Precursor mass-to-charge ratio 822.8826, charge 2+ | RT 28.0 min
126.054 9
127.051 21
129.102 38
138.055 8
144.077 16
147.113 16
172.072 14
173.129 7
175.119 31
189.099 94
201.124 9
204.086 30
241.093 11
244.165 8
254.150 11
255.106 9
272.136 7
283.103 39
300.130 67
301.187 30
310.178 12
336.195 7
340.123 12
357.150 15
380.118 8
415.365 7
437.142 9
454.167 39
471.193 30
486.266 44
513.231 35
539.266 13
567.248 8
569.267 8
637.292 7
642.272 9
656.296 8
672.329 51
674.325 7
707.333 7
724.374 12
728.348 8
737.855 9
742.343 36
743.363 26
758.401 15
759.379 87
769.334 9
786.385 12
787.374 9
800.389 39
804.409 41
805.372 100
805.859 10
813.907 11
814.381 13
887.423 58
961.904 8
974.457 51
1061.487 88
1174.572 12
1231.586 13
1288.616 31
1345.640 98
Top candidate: [+57.0215]-NQGGGLSSSGAGEGQGPK
Confidence in the match: 0.40
Labelled peaks:
126.054 9 ?
127.051 21 ?
129.102 38 y1-H2O
138.055 8 ?
144.077 16 a1
147.113 16 y1
172.072 14 b1
173.129 7 int. LS-CO
175.119 31 ?
189.099 94 ?
201.124 9 int. LS
204.086 30 ?
241.093 11 ?
244.165 8 y2
254.150 11 ?
255.106 9 ?
272.136 7 a2
283.103 39 b2-NH3
300.130 67 b2
301.187 30 y3
310.178 12 ?
336.195 7 ?
340.123 12 b3-NH3
357.150 15 b3
380.118 8 ?
415.365 7 ?
437.142 9 ?
454.167 39 b5-NH3
471.193 30 b5
486.266 44 y5
513.231 35 ?
539.266 13 ?
567.248 8 b6-NH3
569.267 8 ?
637.292 7 ?
642.272 9 ?
656.296 8 ?
672.329 51 y7
674.325 7 ?
707.333 7 ?
724.374 12 ?
728.348 8 y17-H2O(2+)
737.855 9 ?
742.343 36 ?
743.363 26 y8
758.401 15 ?
759.379 87 ?
769.334 9 ?
786.385 12 ?
787.374 9 ?
800.389 39 y9
804.409 41 ?
805.372 100 ?
805.859 10 ?
813.907 11 ?
814.381 13 ?
887.423 58 y10
961.904 8 ?
974.457 51 y11
1061.487 88 y12
1174.572 12 y13
1231.586 13 y14
1288.616 31 y15
1345.640 98 y16

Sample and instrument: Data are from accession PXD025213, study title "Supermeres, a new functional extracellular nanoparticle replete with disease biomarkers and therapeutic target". Biological source: Homo sapiens. The proteins underwent trypsin digestion. Instrument: Q Exactive Plus; fragmentation: HCD.